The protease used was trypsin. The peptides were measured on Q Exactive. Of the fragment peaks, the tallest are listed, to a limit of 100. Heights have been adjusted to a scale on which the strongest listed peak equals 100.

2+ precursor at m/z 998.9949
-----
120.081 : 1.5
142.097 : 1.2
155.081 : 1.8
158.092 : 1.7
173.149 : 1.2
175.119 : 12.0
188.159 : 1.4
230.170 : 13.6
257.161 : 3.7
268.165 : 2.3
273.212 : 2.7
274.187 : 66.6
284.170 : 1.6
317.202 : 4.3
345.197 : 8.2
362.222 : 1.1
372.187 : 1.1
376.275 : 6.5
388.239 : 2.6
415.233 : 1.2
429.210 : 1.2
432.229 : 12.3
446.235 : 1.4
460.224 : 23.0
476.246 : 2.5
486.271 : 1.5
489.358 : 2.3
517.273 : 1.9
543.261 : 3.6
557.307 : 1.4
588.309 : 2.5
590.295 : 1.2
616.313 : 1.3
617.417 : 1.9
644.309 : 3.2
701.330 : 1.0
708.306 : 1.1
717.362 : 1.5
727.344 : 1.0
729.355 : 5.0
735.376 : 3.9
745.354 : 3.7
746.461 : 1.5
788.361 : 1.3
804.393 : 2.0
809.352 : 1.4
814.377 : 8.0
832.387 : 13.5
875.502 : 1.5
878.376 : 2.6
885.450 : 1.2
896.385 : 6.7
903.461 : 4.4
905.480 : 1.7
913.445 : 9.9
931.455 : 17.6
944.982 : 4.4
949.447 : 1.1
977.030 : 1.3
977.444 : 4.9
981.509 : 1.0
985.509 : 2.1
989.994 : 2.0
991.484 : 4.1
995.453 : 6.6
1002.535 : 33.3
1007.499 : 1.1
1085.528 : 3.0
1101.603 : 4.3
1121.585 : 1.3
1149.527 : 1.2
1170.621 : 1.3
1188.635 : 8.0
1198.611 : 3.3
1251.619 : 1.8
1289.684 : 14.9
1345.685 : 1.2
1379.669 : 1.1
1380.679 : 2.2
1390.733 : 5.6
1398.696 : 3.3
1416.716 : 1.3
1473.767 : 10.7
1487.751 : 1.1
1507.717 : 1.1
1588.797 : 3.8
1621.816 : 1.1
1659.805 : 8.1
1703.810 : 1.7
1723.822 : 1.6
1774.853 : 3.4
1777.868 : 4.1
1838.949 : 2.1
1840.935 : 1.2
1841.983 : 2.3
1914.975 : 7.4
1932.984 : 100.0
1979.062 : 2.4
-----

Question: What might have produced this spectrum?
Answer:
1. [+229.1629]-DDM[+15.9949]TTSVPGIFAAGDVR (99%)

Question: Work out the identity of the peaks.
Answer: 120.081: imm. F, 155.081: internal-PG, 158.092: y1-17, 175.119: y1, 230.170: whole tag, 257.161: y2-17, 268.165: internal-PGI, 274.187: y2, 317.202: a1, 345.197: b1, 372.187: y3-17, 415.233: internal-PGIF, 429.210: y4-17, 432.229: a2, 446.235: y4, 460.224: b2, 486.271: internal-PGIFA, 517.273: y5, 543.261: b3-64, 557.307: internal-PGIFAA, 588.309: y6, 644.309: b4-64, 708.306: b4, 717.362: y7-18, 735.376: y7, 745.354: b5-64, 809.352: b5, 832.387: b6-64, 878.376: b6-18, 896.385: b6, 905.480: y9, 931.455: b7-64, 977.444: b7-18, 985.509: y10-17, 989.994: precursor-18^2, 995.453: b7, 1002.535: y10, 1085.528: b9-64, 1101.603: y11, 1149.527: b9, 1170.621: y12-18, 1188.635: y12, 1198.611: b10-64, 1289.684: y13, 1345.685: b11-64, 1390.733: y14, 1416.716: b12-64, 1473.767: y15-64, 1487.751: b13-64, 1588.797: y16-64, 1659.805: b15-64

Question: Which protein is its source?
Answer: Thioredoxin reductase (trxB, P66010), residues 263 to 279.

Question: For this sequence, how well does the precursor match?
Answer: The m/z should be 998.9960 in theory, so the error is -1.1 ppm.

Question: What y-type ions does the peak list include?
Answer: y1, y2, y4, y5, y6, y7, y9, y10, y11, y12, y13 and y14.

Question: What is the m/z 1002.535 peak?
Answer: m/z 1002.535 is assigned as y10, that is, the last 10 residues (PGIFAAGDVR), charge 1+.